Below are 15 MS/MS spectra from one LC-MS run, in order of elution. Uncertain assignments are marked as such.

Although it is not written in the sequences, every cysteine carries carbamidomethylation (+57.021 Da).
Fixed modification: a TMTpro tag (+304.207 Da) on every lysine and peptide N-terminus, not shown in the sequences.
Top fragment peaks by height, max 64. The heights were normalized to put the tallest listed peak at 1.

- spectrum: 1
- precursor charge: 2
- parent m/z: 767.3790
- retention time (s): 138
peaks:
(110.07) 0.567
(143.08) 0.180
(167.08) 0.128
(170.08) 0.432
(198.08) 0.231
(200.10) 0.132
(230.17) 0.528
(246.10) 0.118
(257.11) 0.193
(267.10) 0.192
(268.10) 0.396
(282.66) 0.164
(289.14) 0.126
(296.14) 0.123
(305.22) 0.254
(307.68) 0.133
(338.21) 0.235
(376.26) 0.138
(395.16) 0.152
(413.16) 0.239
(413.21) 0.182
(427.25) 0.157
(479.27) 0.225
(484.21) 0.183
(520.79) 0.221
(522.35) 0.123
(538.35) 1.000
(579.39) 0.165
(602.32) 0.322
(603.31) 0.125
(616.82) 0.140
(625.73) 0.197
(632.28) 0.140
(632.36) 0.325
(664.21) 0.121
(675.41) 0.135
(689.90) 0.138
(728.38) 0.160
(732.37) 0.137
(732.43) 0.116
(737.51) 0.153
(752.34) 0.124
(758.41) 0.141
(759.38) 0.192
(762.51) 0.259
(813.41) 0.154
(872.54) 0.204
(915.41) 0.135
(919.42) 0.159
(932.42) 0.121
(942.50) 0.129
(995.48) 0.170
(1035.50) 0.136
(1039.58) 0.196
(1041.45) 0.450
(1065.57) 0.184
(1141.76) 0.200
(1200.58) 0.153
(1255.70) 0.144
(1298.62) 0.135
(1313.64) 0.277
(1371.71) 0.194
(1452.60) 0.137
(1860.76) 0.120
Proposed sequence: no peptide assigned

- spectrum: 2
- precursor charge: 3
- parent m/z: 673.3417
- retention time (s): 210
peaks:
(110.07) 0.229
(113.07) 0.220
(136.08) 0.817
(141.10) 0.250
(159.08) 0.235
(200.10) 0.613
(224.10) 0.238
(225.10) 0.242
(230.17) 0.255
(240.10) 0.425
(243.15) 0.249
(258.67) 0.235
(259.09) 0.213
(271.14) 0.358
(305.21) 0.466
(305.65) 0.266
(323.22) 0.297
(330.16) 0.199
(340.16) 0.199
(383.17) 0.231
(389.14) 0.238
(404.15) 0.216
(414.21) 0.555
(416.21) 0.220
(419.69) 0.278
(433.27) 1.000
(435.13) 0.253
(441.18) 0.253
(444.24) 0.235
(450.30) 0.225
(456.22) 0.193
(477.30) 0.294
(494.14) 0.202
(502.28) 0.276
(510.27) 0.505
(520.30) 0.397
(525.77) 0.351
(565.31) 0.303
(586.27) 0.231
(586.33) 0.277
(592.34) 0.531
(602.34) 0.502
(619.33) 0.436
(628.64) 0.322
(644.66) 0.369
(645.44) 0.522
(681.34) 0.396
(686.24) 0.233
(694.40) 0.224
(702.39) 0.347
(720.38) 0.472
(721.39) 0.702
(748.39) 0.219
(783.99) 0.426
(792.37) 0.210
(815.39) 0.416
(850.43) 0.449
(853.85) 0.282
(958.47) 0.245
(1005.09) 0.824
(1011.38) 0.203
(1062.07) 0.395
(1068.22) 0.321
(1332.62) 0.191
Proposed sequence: no confident match

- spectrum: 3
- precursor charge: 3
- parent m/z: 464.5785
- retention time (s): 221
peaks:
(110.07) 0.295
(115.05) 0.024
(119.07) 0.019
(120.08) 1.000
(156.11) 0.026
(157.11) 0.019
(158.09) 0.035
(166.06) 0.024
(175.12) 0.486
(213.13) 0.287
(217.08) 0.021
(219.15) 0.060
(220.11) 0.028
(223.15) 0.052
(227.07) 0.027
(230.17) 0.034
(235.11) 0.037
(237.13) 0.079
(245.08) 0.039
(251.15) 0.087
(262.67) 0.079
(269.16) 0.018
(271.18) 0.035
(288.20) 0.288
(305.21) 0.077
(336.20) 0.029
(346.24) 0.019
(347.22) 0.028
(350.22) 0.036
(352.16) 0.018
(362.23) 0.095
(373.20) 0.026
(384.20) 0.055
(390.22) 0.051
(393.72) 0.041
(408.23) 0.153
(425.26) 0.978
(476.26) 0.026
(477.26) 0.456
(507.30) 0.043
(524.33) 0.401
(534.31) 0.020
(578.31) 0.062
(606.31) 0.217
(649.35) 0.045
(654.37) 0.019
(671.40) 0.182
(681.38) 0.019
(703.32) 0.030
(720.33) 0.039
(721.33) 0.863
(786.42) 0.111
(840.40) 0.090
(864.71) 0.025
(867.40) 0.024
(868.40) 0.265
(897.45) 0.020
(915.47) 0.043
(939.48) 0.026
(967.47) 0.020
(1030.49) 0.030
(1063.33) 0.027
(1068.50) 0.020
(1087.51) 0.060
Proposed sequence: unknown

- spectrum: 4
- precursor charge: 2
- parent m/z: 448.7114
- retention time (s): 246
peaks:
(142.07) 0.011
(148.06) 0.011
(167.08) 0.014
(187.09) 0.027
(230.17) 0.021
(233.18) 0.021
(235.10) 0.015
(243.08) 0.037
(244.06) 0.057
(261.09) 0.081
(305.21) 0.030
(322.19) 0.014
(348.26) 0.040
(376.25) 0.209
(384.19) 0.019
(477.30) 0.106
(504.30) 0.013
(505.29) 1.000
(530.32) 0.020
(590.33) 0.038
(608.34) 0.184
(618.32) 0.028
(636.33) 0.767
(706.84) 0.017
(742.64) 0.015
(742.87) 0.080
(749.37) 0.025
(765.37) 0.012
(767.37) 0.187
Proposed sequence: no confident match

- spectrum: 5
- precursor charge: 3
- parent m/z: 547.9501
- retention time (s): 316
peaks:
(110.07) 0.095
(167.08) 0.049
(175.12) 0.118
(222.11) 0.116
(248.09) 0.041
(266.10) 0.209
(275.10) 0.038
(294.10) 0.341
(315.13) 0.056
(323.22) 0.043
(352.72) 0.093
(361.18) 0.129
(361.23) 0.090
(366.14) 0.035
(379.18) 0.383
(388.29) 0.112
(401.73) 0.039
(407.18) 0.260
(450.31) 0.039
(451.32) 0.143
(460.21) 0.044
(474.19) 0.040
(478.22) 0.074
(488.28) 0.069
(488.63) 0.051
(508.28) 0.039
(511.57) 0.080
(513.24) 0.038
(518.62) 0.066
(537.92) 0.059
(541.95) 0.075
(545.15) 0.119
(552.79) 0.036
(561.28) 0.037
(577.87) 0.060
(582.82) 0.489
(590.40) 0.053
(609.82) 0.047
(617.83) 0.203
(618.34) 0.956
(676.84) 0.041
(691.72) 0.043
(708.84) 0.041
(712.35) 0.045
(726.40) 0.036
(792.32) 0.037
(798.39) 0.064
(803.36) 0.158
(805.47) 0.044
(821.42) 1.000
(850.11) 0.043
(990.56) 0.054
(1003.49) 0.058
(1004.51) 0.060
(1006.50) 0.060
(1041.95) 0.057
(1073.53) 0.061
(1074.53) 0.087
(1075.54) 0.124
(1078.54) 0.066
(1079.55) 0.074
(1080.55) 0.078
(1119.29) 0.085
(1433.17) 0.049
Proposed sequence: not identified

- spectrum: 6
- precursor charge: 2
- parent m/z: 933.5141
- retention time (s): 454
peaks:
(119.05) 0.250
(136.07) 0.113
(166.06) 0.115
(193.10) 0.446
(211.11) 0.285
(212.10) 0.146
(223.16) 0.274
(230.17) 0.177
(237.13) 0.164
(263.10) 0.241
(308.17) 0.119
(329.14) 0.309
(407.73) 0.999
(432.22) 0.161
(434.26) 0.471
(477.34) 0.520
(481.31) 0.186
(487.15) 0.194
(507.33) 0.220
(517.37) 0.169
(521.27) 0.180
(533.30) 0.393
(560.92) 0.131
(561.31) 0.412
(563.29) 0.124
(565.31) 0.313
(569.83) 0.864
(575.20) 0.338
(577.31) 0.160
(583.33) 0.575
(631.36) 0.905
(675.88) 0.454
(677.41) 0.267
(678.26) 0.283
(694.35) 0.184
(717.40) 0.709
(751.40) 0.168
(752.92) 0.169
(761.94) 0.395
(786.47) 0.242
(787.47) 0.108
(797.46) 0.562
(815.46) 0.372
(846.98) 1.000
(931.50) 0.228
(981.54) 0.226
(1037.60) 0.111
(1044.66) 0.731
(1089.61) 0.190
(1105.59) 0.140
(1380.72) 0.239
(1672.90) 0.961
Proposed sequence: no confident match

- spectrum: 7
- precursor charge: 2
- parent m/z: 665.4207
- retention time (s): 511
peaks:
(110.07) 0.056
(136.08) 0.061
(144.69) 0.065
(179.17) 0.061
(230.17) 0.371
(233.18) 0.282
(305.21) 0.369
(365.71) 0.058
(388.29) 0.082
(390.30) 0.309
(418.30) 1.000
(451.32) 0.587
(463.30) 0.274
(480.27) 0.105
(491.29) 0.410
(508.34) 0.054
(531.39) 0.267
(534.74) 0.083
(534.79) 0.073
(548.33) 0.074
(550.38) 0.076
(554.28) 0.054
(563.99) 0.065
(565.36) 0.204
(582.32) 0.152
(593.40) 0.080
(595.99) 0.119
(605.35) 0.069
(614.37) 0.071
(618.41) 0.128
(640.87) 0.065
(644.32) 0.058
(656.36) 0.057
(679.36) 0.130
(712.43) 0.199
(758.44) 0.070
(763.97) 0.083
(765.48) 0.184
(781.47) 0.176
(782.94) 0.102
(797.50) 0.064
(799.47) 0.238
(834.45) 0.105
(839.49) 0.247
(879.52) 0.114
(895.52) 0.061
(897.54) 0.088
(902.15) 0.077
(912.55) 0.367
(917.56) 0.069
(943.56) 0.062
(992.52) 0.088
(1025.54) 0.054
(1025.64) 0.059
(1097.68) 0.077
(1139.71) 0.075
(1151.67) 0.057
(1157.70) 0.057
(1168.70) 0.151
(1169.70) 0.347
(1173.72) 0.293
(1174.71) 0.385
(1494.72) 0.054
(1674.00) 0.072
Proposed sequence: IAYLGGK
Confidence: 40%
What each peak is: 136.08 [Y immonium] | 305.21 [cleaved tag] | 390.30 [a1] | 418.30 [b1] | 451.32 [y1] | 508.34 [y2] | 548.33 [y3-NH3] | 565.36 [y3] | 765.48 [b4] | 879.52 [b6] | 895.52 [y6-NH3] | 912.55 [y6]

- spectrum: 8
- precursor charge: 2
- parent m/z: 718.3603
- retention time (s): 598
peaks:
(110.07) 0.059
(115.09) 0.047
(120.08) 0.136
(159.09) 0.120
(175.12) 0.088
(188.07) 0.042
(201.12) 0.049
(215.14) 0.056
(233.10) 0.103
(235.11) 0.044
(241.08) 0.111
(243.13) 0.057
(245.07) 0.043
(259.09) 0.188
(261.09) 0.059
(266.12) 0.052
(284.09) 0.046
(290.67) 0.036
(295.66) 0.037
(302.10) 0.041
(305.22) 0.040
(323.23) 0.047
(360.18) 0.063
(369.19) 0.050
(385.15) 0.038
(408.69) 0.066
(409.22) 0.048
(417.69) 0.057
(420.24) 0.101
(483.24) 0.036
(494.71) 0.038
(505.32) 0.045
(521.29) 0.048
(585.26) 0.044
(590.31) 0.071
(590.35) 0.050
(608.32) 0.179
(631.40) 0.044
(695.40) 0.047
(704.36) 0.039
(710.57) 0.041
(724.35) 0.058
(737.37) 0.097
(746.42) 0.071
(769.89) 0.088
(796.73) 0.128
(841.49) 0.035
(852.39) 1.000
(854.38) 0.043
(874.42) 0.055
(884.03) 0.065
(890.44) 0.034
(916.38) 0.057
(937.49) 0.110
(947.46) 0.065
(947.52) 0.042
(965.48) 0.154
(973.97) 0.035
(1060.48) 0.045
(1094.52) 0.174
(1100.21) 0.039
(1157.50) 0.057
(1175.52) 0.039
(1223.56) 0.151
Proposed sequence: no peptide assigned

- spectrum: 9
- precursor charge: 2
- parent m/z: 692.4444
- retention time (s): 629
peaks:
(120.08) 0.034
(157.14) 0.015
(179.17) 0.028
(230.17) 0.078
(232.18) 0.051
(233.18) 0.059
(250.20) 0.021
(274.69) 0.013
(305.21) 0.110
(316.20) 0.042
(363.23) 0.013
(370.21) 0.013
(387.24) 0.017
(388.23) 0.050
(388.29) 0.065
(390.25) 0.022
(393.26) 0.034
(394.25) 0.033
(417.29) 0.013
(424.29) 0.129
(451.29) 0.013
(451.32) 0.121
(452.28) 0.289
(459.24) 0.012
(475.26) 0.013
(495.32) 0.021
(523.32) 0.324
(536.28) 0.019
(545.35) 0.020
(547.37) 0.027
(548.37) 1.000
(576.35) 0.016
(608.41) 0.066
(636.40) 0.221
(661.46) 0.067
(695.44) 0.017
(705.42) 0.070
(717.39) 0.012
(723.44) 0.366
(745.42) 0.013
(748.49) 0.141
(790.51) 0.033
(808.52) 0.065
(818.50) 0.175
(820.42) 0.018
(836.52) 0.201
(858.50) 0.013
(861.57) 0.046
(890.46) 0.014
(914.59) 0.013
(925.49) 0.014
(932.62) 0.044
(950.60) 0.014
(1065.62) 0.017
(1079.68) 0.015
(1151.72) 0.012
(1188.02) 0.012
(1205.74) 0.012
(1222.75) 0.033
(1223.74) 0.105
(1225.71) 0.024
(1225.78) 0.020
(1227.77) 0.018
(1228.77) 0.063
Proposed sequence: FAISLPK
Confidence: 85%
What each peak is: 120.08 [F immonium] | 305.21 [cleaved tag] | 424.29 [a1] | 451.32 [y1] | 452.28 [b1] | 495.32 [a2] | 523.32 [b2] | 548.37 [y2] | 608.41 [a3] | 636.40 [b3] | 661.46 [y3] | 695.44 [a4] | 705.42 [b4-H2O] | 723.44 [b4] | 748.49 [y4] | 808.52 [a5] | 818.50 [b5-H2O] | 836.52 [b5] | 861.57 [y5] | 914.59 [y6-H2O] | 932.62 [y6]

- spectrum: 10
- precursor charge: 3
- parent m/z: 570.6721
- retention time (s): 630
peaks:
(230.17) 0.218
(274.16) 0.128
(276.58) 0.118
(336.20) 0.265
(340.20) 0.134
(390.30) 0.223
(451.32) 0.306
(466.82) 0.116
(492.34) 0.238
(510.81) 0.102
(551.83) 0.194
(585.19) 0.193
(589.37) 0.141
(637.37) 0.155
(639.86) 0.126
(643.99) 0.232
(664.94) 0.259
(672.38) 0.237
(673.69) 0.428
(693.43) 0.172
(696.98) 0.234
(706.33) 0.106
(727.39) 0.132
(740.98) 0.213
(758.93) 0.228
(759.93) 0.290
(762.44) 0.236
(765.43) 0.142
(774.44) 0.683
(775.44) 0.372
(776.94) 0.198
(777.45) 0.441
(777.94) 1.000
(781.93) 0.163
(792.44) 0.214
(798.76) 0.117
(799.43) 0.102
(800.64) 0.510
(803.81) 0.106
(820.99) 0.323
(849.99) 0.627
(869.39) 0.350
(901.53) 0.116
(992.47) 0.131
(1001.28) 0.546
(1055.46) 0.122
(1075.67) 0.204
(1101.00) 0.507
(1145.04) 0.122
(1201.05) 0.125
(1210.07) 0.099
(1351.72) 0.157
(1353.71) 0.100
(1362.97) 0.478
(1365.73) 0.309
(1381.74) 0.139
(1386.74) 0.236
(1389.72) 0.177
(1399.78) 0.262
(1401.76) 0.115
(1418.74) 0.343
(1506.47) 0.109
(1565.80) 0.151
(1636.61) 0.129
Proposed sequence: no peptide assigned

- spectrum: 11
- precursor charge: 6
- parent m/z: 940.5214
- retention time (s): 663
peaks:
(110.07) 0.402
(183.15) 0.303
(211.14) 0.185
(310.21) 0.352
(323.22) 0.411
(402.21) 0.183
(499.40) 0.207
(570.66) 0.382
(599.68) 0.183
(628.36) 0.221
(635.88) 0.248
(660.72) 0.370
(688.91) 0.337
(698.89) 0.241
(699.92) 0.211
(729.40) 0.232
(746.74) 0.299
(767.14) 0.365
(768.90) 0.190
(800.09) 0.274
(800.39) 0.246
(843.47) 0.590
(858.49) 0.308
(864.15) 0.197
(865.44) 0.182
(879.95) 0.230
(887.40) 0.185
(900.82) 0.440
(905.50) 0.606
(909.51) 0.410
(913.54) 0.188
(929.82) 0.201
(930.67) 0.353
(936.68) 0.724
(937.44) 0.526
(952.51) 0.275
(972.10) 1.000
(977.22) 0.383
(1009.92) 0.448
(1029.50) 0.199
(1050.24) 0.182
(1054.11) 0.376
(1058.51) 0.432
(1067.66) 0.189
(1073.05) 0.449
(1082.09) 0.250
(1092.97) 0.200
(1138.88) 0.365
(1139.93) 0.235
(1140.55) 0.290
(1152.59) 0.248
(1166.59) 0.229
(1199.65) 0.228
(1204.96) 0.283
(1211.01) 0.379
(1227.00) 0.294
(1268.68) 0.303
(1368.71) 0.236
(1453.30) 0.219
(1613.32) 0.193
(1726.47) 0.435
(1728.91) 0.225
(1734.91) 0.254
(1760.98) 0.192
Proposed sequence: unidentified

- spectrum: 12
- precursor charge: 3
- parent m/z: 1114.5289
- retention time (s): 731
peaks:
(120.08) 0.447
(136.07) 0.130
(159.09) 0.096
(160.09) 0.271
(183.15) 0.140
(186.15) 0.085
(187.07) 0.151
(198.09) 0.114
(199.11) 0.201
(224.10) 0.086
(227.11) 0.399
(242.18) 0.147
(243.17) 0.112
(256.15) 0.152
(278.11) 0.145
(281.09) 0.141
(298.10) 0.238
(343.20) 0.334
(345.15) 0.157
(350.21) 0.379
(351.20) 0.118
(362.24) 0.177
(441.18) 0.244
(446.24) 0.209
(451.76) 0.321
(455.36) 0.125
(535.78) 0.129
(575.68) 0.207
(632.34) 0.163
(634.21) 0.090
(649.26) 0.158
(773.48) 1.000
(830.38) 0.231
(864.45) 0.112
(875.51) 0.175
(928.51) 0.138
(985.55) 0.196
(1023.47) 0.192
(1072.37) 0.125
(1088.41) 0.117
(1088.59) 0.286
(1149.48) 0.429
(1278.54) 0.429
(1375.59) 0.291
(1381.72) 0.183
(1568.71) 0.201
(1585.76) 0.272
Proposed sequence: LLNQEEGEYYNVPIPEGDEEGNMELR
Confidence: 60%
What each peak is: 136.07 [Y immonium] | 441.18 [internal YYN] | 773.48 [b4] | 830.38 [y7-H2O] | 1088.59 [b7] | 1149.48 [y10] | 1278.54 [y11] | 1375.59 [y12] | 1568.71 [y14-NH3]

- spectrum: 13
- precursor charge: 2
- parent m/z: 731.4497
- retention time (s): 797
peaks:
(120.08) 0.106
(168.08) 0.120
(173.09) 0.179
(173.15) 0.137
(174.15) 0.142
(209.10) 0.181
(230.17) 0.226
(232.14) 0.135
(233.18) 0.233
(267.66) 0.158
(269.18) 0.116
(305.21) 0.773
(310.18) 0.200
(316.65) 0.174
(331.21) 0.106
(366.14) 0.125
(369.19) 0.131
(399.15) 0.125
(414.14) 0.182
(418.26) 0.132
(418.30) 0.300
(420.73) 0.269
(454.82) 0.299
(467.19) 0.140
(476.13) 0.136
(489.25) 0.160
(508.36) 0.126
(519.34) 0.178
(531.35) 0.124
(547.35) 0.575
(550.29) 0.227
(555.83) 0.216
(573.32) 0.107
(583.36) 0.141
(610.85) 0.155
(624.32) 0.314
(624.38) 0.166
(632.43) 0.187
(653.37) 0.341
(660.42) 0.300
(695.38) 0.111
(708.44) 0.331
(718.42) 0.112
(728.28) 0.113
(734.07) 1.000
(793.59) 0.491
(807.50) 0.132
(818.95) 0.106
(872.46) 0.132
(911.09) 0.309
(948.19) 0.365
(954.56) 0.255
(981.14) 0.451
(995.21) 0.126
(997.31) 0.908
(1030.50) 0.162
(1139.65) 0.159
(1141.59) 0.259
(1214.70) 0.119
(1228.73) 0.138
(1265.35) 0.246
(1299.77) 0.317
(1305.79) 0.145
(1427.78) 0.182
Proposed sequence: LEIFFGK
Confidence: 25%
What each peak is: 120.08 [F immonium] | 305.21 [cleaved tag] | 418.30 [b1] | 519.34 [a2] | 547.35 [b2] | 632.43 [a3] | 660.42 [b3] | 807.50 [b4] | 954.56 [b5]

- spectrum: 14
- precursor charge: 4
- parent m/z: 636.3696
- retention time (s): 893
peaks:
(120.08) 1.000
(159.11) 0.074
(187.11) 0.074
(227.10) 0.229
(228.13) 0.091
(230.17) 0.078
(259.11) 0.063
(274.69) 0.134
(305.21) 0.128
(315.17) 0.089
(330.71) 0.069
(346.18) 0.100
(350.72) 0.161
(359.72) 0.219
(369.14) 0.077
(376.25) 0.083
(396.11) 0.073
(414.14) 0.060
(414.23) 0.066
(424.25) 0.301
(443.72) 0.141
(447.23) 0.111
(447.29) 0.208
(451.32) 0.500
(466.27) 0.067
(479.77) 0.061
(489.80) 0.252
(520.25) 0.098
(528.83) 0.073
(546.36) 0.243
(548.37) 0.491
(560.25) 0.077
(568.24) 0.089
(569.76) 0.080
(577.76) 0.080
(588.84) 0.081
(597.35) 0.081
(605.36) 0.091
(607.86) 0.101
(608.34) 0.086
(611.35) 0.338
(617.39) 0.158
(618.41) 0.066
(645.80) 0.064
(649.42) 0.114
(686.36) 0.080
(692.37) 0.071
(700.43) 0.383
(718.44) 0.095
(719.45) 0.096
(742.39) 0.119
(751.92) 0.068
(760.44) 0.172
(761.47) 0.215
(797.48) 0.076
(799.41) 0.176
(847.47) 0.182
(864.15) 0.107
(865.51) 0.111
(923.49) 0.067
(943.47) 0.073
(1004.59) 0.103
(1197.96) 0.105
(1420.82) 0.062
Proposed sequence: LSNVEASKENVSQPK
Confidence: 60%
What each peak is: 274.69 [y2(2+)] | 305.21 [cleaved tag] | 451.32 [y1] | 548.37 [y2] | 700.43 [b4-H2O] | 718.44 [b4] | 847.47 [b5] | 1420.82 [b8-NH3]

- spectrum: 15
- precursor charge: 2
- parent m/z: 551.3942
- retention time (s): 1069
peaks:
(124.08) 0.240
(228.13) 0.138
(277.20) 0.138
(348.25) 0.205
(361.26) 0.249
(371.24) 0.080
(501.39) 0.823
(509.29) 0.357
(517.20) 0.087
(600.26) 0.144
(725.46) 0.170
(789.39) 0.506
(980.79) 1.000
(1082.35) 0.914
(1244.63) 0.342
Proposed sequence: unknown

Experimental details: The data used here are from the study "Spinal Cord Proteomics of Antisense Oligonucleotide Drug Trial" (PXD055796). Taxonomy: Homo sapiens. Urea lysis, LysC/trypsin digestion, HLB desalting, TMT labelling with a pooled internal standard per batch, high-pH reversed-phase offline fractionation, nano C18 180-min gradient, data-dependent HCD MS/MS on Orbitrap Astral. Experimental condition: run type: fraction series; material: spinal cord tissue; extract: high-pH reversed-phase peptide fraction; fraction: 43. The proteins underwent trypsin digestion. For these measurements the instrument was Orbitrap Astral and fragmentation was done by HCD.